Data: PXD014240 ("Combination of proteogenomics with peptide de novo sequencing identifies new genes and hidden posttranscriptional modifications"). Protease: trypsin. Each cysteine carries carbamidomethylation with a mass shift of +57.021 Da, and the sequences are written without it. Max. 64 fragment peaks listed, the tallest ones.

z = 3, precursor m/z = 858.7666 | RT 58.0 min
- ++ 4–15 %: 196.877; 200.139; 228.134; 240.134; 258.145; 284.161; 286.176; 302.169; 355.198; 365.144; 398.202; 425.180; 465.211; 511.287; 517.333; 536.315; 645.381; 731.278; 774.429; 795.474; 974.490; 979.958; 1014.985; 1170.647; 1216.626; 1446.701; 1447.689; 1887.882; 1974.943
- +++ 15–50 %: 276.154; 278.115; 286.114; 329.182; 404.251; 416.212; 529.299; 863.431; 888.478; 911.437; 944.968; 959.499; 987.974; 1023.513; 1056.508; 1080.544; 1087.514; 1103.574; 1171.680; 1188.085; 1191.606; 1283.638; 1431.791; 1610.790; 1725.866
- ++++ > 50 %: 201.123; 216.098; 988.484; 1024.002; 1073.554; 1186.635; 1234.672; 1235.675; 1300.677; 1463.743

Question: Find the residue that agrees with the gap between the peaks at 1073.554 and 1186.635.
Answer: Gap: 113.081 | Match: leucine or isoleucine (L/I) | Residue mass: 113.084

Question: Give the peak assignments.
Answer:
| m/z | ion |
|---|---|
| 276.154 | y2 |
| 404.251 | y3 |
| 517.333 | y4 |
| 645.381 | y5 |
| 774.429 | y6 |
| 888.478 | y7 |
| 959.499 | y8 |
| 1073.554 | y9 |
| 1186.635 | y10 |
| 1300.677 | y11 |
| 1463.743 | y12 |
| 1610.790 | y13 |
| 1887.882 | y15 |
| 1974.943 | y16 |
| 987.974 | y16^2 |
| 1023.513 | y17^2 |
| 201.123 | b2 |
| 302.169 | b3 |
| 416.212 | b4 |
| 529.299 | b5 |
| 258.145 | y2-H2O |
| 1056.508 | y9-NH3 |
| 1283.638 | y11-NH3 |
| 1446.701 | y12-NH3 |
| 1014.985 | y17-NH3^2 |
| 284.161 | b3-H2O |
| 398.202 | b4-H2O |
| 511.287 | b5-H2O |
| 200.139 | int. NL-CO |
| 216.098 | int. TN |
| 228.134 | int. NL |
| 329.182 | int. TNL |
| 365.144 | int. SYN |
| 425.180 | int. YNF |

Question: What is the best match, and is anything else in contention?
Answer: TVTNLASYNFYNLNANEQIKEK, probability 0.99

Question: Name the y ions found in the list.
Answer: y2, y3, y4, y5, y6, y7, y8, y9, y10, y11, y12, y13, y15, y16 and y17.

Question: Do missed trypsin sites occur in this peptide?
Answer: 1, namely after K20.

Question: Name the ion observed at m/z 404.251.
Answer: What appears at m/z 404.251 is y3, namely the last 3 residues (KEK), charge 1+.